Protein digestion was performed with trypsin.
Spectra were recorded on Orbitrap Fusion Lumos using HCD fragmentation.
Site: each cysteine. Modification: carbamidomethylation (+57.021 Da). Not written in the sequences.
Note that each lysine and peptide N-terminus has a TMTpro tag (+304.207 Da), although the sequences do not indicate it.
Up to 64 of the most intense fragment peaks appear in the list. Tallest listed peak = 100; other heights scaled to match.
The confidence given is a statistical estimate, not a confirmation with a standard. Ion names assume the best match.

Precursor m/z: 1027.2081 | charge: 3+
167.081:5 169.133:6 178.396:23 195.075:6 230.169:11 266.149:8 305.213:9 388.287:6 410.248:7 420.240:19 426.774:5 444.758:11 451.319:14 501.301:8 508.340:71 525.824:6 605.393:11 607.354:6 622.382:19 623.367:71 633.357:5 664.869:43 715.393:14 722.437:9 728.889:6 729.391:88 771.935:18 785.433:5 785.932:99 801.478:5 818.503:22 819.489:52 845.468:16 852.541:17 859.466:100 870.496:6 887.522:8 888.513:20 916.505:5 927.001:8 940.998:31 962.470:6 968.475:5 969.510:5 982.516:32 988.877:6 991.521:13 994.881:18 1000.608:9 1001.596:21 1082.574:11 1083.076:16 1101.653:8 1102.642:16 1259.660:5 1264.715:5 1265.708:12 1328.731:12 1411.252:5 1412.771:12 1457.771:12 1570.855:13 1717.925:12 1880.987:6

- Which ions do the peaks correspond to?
  y1 +K (451.32), y2 +G (508.34), y3 +N (622.38), y5 +PV (818.50), b1 +D (420.24), b2 +K (852.54), b2++ (426.77), b4++ +PT (525.82), b5++ +Y (607.35), b6 +D (1328.73), b6++ (664.87), b7 +E (1457.77), b7++ (729.39), b8 +I (1570.86), b8++ (785.93), b9 +F (1717.93), b9++ (859.47), b10 +Y (1880.99), b10++ (941.00), b11++ +T (991.52), y5-NH3 (801.48), y6-H3PO4 (887.52), y6-NH3 (968.48), y7-H3PO4 (1000.61), y8-H3PO4 (1101.65), y9-H3PO4 (1264.72), b11-H2O++ (982.52), b13-H3PO4++ (1082.57), intact tag (305.21), b13-H3PO4++ iso1 (1083.08)

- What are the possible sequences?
  DKPTYDEIFYTLS[Phospho]PVNGK
Assignment confidence: very strong, 99%

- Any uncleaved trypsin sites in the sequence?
  The peptide contains none.

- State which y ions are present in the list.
  y1, y2, y3 and y5.